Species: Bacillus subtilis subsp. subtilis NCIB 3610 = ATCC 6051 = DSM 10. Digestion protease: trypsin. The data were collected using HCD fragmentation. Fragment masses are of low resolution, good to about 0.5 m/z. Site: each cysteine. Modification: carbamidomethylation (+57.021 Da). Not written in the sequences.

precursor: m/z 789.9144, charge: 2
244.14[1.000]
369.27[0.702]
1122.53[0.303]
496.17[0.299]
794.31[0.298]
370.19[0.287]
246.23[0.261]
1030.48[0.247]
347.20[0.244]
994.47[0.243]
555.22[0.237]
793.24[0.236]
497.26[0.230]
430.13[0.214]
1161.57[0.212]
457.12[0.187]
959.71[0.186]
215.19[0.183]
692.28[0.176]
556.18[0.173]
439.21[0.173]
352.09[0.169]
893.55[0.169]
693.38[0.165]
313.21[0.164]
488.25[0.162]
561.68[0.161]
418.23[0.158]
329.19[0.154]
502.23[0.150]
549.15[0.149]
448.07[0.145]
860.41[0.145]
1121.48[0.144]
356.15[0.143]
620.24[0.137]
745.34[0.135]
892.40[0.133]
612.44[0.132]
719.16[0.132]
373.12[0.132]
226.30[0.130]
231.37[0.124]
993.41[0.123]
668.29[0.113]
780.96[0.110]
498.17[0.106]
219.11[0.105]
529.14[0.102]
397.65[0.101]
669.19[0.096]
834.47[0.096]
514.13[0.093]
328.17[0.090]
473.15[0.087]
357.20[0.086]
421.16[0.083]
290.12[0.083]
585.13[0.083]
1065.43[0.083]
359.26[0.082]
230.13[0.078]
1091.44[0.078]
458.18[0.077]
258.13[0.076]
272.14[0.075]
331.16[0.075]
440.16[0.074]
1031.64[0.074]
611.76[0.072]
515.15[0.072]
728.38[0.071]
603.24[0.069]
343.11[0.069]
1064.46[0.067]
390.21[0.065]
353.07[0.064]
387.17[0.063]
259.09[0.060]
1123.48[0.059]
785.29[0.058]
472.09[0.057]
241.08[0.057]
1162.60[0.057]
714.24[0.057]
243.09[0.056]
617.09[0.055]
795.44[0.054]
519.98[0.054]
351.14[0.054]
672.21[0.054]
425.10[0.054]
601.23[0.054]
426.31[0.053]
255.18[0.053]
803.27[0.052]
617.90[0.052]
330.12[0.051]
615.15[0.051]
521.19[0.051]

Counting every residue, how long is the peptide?
Residues: 14.

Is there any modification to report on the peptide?
Negative.

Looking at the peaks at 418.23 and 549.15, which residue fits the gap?
The residue matching the gap of 130.92 is methionine (M), residue mass 131.04.

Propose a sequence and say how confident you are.
1. KAFAMAVDQEEIVK | high, 99%

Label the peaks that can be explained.
246.23 = y2, 359.26 = y3, 488.25 = y4, 745.34 = y6, 860.41 = y7, 1030.48 = y9, 1161.57 = y10, 347.20 = b3, 418.23 = b4, 549.15 = b5, 620.24 = b6, 834.47 = b8, 1091.44 = b10, 728.38 = y6-NH3, 329.19 = b3-H2O, 603.24 = b6-NH3, 390.21 = a4, 780.96 = precursor-H2O(2+), 1031.64 = y9 iso1, 1162.60 = y10 iso1

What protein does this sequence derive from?
Dipeptide-binding protein DppE (dppE, P26906), residues 317 to 330.

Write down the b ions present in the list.
b3, b4, b5, b6, b8 and b10.

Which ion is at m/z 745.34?
At m/z 745.34 the ion is y6, which denotes the last 6 residues (QEEIVK), charge 1+.